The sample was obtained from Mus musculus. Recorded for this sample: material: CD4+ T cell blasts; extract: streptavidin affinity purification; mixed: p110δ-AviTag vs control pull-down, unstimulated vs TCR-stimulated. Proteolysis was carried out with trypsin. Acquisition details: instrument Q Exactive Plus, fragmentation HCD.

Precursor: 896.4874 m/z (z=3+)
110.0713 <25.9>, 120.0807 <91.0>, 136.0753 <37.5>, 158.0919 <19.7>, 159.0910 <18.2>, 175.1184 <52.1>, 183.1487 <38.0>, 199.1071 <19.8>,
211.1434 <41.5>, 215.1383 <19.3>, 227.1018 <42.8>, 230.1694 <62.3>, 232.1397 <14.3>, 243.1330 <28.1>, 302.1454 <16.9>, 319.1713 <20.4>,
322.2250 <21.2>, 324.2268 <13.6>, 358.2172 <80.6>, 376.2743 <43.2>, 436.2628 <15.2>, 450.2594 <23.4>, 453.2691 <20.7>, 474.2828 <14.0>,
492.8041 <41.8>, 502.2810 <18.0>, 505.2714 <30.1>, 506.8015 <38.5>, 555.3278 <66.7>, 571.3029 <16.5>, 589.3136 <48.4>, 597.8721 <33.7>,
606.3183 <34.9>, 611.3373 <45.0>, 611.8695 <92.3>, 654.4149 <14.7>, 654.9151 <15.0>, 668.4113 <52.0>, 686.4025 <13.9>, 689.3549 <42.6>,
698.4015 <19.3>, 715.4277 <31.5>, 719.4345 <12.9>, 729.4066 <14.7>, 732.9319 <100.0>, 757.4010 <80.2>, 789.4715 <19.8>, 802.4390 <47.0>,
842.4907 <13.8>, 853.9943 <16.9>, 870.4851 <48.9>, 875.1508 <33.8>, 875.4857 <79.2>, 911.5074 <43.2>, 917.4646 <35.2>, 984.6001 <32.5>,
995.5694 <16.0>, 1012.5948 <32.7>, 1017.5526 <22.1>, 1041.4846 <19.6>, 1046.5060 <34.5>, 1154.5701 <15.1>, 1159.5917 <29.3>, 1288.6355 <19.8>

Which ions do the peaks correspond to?
y1 +R = 175.1184; y2 +G = 232.1397; y3 +S = 319.1713; y5 +SV = 505.2714; y6 +T = 606.3183; b4 = 715.4277; b4^2 = 358.2172; b6^2 +PS = 450.2594; b7 +L = 1012.5948; b7^2 = 506.8015; b8^2 +P = 555.3278; b9^2 +L = 611.8695; b10^2 +L = 668.4113; b11^2 +E = 732.9319; b12^2 +L = 789.4715; b13^2 +Q[+0.9840] = 853.9943; b14^2 +D = 911.5074; y1-17 = 158.0919; y3-17 = 302.1454; y7-64 = 689.3549; y8-64 = 802.4390; y9-64 = 917.4646; y10-64 = 1046.5060; y11-64 = 1159.5917; y12-64 = 1288.6355; b4-17 = 698.4015; b7-17 = 995.5694; a7 = 984.6001; prec-64^3 = 875.1508; LPL internal = 324.2268; PLLE internal = 453.2691; whole tag = 230.1694; prec-64^3 13C = 875.4857

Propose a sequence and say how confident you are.
[+229.1629]-TLRDPSLPLLELQ[+0.9840]DIM[+15.9949]TSVSGR, probability 95%

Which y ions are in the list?
y1, y2, y3, y5 and y6.

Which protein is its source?
Acetyl-CoA carboxylase 1 (Acaca, Q5SWU9), residues 887 to 908.

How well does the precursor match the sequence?
Error in ppm: -0.4 (calculated m/z 896.4878).

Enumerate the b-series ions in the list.
b4, b6, b7, b8, b9, b10, b11, b12, b13 and b14.